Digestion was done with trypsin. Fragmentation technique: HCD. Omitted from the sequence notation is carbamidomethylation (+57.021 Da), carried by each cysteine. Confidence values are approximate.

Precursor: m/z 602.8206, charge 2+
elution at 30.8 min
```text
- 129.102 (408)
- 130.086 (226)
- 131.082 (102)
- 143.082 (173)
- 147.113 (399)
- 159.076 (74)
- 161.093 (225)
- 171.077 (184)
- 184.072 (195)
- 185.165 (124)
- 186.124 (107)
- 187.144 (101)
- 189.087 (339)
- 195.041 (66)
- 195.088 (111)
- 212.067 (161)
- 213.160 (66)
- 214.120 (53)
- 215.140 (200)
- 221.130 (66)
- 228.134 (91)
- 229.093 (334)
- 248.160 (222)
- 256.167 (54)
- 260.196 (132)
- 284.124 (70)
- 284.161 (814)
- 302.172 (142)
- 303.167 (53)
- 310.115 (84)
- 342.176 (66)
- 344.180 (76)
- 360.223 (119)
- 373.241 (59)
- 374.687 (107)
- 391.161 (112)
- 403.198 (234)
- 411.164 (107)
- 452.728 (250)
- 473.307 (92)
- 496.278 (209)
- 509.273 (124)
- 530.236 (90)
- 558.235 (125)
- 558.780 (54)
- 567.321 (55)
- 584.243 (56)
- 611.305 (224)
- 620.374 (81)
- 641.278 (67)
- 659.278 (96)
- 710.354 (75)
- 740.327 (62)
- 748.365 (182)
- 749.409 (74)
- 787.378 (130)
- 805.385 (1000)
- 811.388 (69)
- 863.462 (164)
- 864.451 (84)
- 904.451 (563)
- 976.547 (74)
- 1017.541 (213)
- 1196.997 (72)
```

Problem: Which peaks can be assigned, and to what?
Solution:
  129.10 y1-H2O
  147.11 y1
  229.09 b2
  130.09 y1-NH3
  863.46 y7
  212.07 b2-NH3
  360.22 y3
  473.31 y4
  620.37 y5
  749.41 y6
  976.55 y8
  342.18 b3

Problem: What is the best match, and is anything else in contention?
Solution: NNINEFINVK, 0.99
Likely co-fragmented peptide: STLVGHDTFTK/2 at m/z 603.31, with b2 189.09, y2 248.16, b3 302.17, y4 496.28, y5 611.31, y6 748.37, y7 805.39, b8 811.39, y8 904.45